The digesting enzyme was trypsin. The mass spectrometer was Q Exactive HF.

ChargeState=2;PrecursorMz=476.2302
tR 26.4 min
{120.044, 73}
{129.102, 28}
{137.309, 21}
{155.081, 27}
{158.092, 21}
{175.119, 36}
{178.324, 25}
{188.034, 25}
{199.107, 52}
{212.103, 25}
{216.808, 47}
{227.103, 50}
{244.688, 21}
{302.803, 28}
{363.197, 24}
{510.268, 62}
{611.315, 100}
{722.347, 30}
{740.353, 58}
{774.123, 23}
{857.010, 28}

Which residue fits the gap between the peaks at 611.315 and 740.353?
Taking the difference yields 129.038, in agreement with glutamate (E), residue mass 129.043.

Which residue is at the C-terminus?
R = arginine.

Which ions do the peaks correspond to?
611.315: y5, 510.268: y4, 740.353: y6, 199.107: internal PE-CO, 227.103: internal PE, 175.119: y1, 722.347: y6-H2O, 155.081: internal GP, 212.103: b3, 363.197: y3, 158.092: y1-NH3

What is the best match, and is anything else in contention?
GGPETFTSR [99%]